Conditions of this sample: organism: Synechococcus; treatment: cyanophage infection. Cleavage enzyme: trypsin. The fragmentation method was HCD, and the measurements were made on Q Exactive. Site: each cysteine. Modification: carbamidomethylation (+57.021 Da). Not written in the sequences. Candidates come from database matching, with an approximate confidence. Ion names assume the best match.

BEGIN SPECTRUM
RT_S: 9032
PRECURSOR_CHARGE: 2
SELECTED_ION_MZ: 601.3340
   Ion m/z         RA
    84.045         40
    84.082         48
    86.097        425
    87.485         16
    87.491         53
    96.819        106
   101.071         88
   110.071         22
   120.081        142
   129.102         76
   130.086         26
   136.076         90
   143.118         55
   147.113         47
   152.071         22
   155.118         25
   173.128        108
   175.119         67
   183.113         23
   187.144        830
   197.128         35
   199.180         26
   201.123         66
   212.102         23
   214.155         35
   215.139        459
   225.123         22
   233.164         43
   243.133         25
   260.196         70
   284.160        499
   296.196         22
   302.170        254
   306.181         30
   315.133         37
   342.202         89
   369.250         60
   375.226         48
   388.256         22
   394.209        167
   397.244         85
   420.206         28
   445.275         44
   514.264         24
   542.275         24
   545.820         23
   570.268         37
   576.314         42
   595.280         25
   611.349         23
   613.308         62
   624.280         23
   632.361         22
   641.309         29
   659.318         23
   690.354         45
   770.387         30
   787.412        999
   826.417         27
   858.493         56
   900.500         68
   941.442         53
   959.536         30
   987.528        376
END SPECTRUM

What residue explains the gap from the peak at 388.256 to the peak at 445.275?
The gap amounts to 57.019; the matching residue is glycine (G) at residue mass 57.021.

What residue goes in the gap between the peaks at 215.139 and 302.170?
The observed gap, 87.031, agrees with the residue mass of serine (S), 87.032.

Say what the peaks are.
Imm-K-17 at 84.082, Imm-L/I at 86.097, y1-18 at 129.102, y1-17 at 130.086, y1 at 147.113, a2 at 187.144, b2-18 at 197.128, y2-17 at 201.123, int. PN at 212.102, b2 at 215.139, b3-18 at 284.160, b3 at 302.170, y4 at 388.256, y8^2+ at 394.209, b4-18 at 397.244, y5 at 445.275, int. PNMGGL at 570.268, y6 at 576.314, y7 at 690.354, y8-17 at 770.387, y8 at 787.412, y9 at 900.500, y10 at 987.528

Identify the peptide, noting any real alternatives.
TLSIPNMGGLAK
Conf.: very strong, 99%

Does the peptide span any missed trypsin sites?
There are none.

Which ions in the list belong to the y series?
y1, y4, y5, y6, y7, y8, y9 and y10.